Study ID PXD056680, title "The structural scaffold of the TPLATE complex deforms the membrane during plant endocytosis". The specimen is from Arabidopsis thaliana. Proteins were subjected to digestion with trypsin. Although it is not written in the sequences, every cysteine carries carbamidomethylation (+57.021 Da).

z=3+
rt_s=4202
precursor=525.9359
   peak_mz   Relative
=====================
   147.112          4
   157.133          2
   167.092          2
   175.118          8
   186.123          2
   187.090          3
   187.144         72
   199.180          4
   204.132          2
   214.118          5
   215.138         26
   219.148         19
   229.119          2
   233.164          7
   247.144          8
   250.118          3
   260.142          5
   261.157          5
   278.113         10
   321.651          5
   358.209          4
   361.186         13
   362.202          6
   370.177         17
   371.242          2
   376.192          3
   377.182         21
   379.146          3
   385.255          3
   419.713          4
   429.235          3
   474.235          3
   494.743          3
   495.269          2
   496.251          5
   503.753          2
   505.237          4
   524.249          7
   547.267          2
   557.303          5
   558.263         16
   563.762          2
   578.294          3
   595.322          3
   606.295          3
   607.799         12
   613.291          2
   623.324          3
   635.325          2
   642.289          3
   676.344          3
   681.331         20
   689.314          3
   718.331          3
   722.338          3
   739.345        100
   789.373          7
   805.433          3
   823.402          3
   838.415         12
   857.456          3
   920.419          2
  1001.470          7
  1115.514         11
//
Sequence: TLFVNYVPHESNR
Estimated probability: 0.99
Molecular formula: C71H106N20O21; Precursor mass error: +1.1 ppm; Share of listed intensity explained: 81%; Cleavages seen: 10 of 12; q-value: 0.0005; Precursor neutral mass: 1574.786 Da
Peak labels: 175.12 y1; 186.12 internal VN-CO; 187.14 a2; 214.12 internal VN; 215.14 b2; 219.15 internal FV-CO; 233.16 internal LF-CO; 247.14 internal FV; 250.12 internal NY-CO; 261.16 internal LF; 278.11 internal NY; 321.65 y5(2+); 361.19 internal FVN; 362.20 b3; 370.18 y6(2+); 376.19 y3; 377.18 internal VNY; 419.71 y7(2+); 474.24 internal NYVP; 505.24 y4; 524.25 internal FVNY; 557.30 b5-H2O; 558.26 y9(2+); 607.80 y10(2+); 635.33 b11-H2O(2+); 642.29 y5; 681.33 y11(2+); 739.35 y6; 838.42 y7; 1001.47 y8; 1115.51 y9